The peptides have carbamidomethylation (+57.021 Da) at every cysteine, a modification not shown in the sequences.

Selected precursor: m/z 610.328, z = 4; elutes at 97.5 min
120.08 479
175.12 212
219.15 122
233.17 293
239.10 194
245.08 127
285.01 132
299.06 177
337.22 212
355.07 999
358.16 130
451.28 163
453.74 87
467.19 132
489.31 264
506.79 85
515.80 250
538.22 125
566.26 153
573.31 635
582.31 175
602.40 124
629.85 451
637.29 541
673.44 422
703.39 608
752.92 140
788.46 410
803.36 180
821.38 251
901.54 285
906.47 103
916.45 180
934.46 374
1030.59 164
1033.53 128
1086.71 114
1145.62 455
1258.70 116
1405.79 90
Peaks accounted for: 175.12 = y1+ | 489.31 = y4+ | 602.40 = y5+ | 673.44 = y6+ | 337.22 = y6++ | 788.46 = y7+ | 901.54 = y8+ | 451.28 = y8++ | 1030.59 = y9+ | 515.80 = y9++ | 1145.62 = y10+ | 573.31 = y10++ | 1258.70 = y11+ | 629.85 = y11++ | 703.39 = y12++ | 752.92 = y13++ | 566.26 = b5+ | 637.29 = b6+ | 821.38 = b8+ | 934.46 = b9+ | 1033.53 = b10+ | 506.79 = y9-H2O++ | 803.36 = b8-H2O+ | 916.45 = b9-H2O+ | 906.47 = a9+ | 245.08 = int DE | 358.16 = int IDE | 467.19 = int AEEH | 120.08 = imm(F)
Best candidate: VAEEHAPSIVFIDEIDAIGTK(+28.03)R
Confidence: fairly confident
Mods: dimethylation on K21 | Chemical formula: C109H176N28O35 | Share of listed intensity explained: 76% | Bond coverage: 14 of 21 | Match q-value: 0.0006 | Taxon: Mus musculus

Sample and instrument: The sample was sourced from Mus musculus. Experimental condition: strain: C57BL/6; material: primary cortical neurons (embryonic, 7 days in vitro); medium: neurobasal medium with B27; extract: N-terminal peptide enrichment (TAILS); fraction: fraction 2. Protease used: trypsin. How were the spectra acquired? On LTQ Orbitrap, using HCD.